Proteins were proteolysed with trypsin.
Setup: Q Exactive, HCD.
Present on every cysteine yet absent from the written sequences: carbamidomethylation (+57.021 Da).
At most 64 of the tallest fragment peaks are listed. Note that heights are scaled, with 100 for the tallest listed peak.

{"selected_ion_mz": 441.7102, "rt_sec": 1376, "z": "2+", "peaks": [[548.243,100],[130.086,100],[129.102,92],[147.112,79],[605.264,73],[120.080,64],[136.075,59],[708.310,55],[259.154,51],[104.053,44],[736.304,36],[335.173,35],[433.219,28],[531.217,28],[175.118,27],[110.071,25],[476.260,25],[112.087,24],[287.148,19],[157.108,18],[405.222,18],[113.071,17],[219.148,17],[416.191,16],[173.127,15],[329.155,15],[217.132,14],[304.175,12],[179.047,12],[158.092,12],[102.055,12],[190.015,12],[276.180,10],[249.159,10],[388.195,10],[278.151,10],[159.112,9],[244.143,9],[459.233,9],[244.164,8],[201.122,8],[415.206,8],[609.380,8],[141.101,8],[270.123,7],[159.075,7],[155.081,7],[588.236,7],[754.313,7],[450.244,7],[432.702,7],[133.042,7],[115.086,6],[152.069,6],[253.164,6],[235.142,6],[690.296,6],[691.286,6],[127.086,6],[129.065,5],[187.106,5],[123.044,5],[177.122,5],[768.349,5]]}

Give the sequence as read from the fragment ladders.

In neutral form, the 2+ precursor at m/z 441.7102 has a mass of 881.406 Da.

y series | from C-terminus | start H2O + H+ (19.018):
y1 147.112: +128.094 = K
y2 278.151: +131.039 = M
y3 335.173: +57.022 = G
Between the last y ion and the whole peptide (MH+): 547.24 = a gap of unknown composition

b series from the N-terminal end, starting value H+ (1.007):
b2 304.175: +303.168 = tentatively F + R, order unknown
b3 433.219: +129.044 = E
b4 548.243: +115.024 = D
b5 605.264: +57.021 = G
b6 736.304: +131.040 = M
From the end of the b ladder to the whole peptide (MH+, less water): 128.10 = K

Partial sequence: [gap 303.168]EDGMK.

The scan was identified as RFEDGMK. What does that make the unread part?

303.168: RF, 303.170 by calculation
Peptide mass: 881.407 Da (calculated).

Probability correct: 99%
Explained peaks:
548.24	b(4)
130.09	y(1)-NH3
129.10	y(1)-H2O
147.11	y(1)
605.26	b(5)
120.08	immonium F
708.31	a(6)
104.05	immonium M
736.30	b(6)
335.17	y(3)
433.22	b(3)
531.22	b(4)-NH3
112.09	immonium R-NH3
287.15	b(2)-NH3
405.22	a(3)
416.19	b(3)-NH3
304.18	b(2)
102.06	immonium E
276.18	a(2)
278.15	y(2)
415.21	b(3)-H2O
588.24	b(5)-NH3
432.70	parent-H2O^2